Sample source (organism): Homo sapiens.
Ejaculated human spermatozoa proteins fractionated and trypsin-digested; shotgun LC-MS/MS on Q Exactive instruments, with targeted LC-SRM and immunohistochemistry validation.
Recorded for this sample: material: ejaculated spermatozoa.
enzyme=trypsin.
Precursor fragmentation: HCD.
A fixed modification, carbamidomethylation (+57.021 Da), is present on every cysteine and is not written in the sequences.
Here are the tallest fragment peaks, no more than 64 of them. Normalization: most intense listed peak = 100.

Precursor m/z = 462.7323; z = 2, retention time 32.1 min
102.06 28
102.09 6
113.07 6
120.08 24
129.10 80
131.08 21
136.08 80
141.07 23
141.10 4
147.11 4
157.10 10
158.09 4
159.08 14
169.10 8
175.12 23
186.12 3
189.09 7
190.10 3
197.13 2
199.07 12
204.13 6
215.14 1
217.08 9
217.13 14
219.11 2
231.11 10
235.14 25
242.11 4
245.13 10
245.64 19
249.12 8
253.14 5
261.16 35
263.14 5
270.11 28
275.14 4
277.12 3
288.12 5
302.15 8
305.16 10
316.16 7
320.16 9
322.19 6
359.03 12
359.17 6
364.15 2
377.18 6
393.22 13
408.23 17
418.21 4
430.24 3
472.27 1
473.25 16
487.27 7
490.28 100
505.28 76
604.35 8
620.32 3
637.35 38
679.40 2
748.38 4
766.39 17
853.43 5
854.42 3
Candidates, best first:
1) ASEFPAFR (confident, 99%)
Molecular formula: C43H61N11O12 | Calculated mass: 923.4501 Da | Backbone bonds with an ion: 7 of 7 | From protein: Dynein axonemal heavy chain 12 (DNAH12, Q6ZR08) | Location: 2400-2407 | Species: Homo sapiens
Peaks accounted for:
102.06 28 E immonium
102.09 6 unknown
113.07 6 unknown
120.08 24 F immonium
129.10 80 unknown
131.08 21 a2
136.08 80 unknown
141.07 23 b2-H2O
141.10 4 int(PA-CO)
147.11 4 unknown
157.10 10 unknown
158.09 4 y1-NH3
159.08 14 b2
169.10 8 int(PA)
175.12 23 y1
186.12 3 unknown
189.09 7 int(SE-CO)
190.10 3 unknown
197.13 2 unknown
199.07 12 int(SE-H2O)
204.13 6 unknown
215.14 1 unknown
217.08 9 int(SE)
217.13 14 int(FP-CO)
219.11 2 int(AF)
231.11 10 unknown
235.14 25 unknown
242.11 4 unknown
245.13 10 int(FP)
245.64 19 y4^2
249.12 8 int(EF-CO)
253.14 5 unknown
261.16 35 unknown
263.14 5 unknown
270.11 28 b3-H2O
275.14 4 unknown
277.12 3 int(EF)
288.12 5 b3
302.15 8 unknown
305.16 10 y2-NH3
316.16 7 int(FPA)
320.16 9 unknown
322.19 6 y2
359.03 12 unknown
359.17 6 unknown
364.15 2 int(SEF)
377.18 6 unknown
393.22 13 y3
408.23 17 unknown
418.21 4 y7-H2O^2
430.24 3 unknown
472.27 1 unknown
473.25 16 y4-NH3
487.27 7 unknown
490.28 100 y4
505.28 76 unknown
604.35 8 unknown
620.32 3 y5-NH3
637.35 38 y5
679.40 2 unknown
748.38 4 y6-H2O
766.39 17 y6
853.43 5 y7
854.42 3 unknown